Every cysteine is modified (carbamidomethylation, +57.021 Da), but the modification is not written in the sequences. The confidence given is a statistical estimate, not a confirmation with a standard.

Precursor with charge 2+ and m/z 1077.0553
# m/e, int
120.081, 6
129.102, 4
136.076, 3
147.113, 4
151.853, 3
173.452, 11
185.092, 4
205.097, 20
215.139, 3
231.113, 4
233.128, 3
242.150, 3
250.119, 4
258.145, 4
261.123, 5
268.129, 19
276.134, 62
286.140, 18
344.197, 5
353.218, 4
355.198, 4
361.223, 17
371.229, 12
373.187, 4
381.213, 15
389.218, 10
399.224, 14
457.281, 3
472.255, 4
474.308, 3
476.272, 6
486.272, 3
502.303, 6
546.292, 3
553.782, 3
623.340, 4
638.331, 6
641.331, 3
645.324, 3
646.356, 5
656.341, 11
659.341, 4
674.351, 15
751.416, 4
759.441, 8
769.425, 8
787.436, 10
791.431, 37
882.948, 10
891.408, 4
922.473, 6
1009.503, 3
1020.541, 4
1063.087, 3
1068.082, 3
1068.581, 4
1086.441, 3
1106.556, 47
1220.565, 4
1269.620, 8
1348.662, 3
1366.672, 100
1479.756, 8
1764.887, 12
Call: FGALPSTLPYPSMPAFSLEK
Probability correct: 0.99
PTMs: none | Elemental formula: C102H153N21O28S | Monoisotopic mass: 2152.0915 Da | Intensity explained: 81% | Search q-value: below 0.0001 | From protein: Sulfate permease (SMUL_1393, A0AA86ALG3) | Protein positions: 217-236 | Precursor neutral mass: 2152.096 Da
Annotated peaks: {"147.113": "y1", "476.272": "y4", "623.340": "y5", "791.431": "y7", "922.473": "y8", "1009.503": "y9", "1106.556": "y10", "553.782": "y10 2+", "1269.620": "y11", "1366.672": "y12", "1479.756": "y13", "882.948": "y16 2+", "205.097": "b2", "276.134": "b3", "389.218": "b4", "486.272": "b5", "674.351": "b7", "787.436": "b8", "129.102": "y1-H2O", "258.145": "y2-H2O", "371.229": "y3-H2O", "1348.662": "y12-H2O", "656.341": "b7-H2O", "769.425": "b8-H2O", "361.223": "a4", "646.356": "a7", "759.441": "a8", "185.092": "int(PS)", "215.139": "int(TL)", "233.128": "int(PY-CO)", "242.150": "int(GAL)", "261.123": "int(PY)", "268.129": "int(PST-H2O)", "286.140": "int(PST)", "399.224": "int(LPST)", "645.324": "int(PAFSLE)", "659.341": "int(PSTLPY)", "120.081": "immonium F", "136.076": "immonium Y"}

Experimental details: The study's record names Sulfurospirillum multivorans and Sulfurospirillum cavolei NBRC 109482. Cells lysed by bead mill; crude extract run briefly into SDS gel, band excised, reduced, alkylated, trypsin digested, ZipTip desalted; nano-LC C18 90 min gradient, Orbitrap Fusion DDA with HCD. Experimental condition: material: cells; extract: crude extract, short SDS gel cleanup. Proteins were proteolysed with trypsin. Mass spectrometer Orbitrap Fusion, fragmentation HCD.